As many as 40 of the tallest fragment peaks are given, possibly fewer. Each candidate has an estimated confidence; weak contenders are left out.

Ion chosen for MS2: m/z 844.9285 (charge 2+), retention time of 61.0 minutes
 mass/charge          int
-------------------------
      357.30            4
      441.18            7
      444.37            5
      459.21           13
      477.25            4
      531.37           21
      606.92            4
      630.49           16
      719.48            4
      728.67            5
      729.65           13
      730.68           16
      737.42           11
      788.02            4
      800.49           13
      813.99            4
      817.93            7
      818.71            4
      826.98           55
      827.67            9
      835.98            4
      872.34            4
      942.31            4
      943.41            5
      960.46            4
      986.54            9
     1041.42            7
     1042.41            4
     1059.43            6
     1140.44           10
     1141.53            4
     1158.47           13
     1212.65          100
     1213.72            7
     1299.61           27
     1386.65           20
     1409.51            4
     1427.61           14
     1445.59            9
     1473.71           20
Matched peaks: 357.30 = y3, 444.37 = y4, 531.37 = y5, 630.49 = y6, 800.49 = y8, 986.54 = y9, 1212.65 = y11, 606.92 = y11²⁺, 1299.61 = y12, 1386.65 = y13, 1473.71 = y14, 737.42 = y14²⁺, 788.02 = y15²⁺, 477.25 = b5, 960.46 = b9, 1059.43 = b10, 1158.47 = b11, 1445.59 = b14, 459.21 = b5-H2O, 872.34 = b8-NH3, 942.31 = b9-H2O, 943.41 = b9-NH3, 1041.42 = b10-H2O, 1140.44 = b11-H2O, 1427.61 = b14-H2O, 835.98 = parent-H2O²⁺, 1213.72 = y11 13C
Best match: NTSSSPEWAVVSSLPK
ID confidence: 99%
Theoretical neutral mass: 1687.8417 Da
Error: +0.4 ppm
Matched intensity: 72%
Bonds covered: 13 of 15
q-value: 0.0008
Stretches of unproven order: P6-E7, P15-K16

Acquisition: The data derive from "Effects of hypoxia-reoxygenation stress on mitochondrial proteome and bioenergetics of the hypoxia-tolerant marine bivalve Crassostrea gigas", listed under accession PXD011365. The sample was sourced from Magallana gigas. The sample: material: gill mitochondria. The protein sample was treated with trypsin for digestion. Fragmentation mode: CID. Expect fragment mass errors of up to 0.5 m/z.